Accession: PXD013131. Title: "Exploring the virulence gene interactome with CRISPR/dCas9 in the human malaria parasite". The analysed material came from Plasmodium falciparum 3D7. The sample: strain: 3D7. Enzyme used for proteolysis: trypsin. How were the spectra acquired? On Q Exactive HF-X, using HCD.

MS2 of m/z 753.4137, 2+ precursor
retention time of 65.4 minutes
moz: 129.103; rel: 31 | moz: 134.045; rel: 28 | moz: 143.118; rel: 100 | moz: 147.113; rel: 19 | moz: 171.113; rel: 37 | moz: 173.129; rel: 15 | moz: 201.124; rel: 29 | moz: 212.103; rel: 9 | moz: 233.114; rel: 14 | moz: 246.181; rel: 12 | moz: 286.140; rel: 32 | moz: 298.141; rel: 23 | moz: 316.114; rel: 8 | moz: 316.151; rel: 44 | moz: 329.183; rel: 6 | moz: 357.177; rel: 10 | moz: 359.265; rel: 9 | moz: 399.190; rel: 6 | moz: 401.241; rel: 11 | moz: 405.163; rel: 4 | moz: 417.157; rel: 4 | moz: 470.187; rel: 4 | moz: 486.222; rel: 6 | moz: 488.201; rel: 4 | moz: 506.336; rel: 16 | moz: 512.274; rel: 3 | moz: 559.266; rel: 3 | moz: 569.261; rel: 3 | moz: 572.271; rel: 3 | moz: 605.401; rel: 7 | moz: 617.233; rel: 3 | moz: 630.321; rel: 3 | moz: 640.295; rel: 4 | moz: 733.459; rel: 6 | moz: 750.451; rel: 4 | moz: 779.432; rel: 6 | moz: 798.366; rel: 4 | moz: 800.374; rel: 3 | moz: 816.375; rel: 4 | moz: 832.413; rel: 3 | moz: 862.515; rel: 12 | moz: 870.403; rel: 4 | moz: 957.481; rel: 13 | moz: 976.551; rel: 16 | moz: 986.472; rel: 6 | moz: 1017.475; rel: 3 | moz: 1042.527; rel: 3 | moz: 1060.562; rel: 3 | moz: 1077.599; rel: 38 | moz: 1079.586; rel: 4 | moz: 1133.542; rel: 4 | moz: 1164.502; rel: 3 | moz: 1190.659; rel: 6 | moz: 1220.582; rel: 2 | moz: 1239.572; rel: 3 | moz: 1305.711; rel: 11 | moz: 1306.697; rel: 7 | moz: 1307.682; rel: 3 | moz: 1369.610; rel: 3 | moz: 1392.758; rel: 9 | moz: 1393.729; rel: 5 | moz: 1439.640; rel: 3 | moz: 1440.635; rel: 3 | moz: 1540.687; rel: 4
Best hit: ISDITNEQVFLVK
Est. probability: 99%
Lower-ranked matches: n/a
PTMs: none | Elemental formula: C68H112N16O22 | Theoretical neutral mass: 1504.8137 Da | Organism: Plasmodium falciparum | Precursor neutral mass: 1504.813 Da | Stretches of unproven order: none
Annotated peaks: 129.10 y1-H2O, 147.11 y1, 173.13 a2, 201.12 b2, 246.18 y2, 298.14 b3-H2O, 316.15 b3, 329.18 int(ITN), 357.18 int(EQV), 359.27 y3, 506.34 y4, 512.27 b5-H2O, 605.40 y5, 733.46 y6, 862.52 y7, 976.55 y8, 1060.56 y9-NH3, 1077.60 y9, 1305.71 y11, 1392.76 y12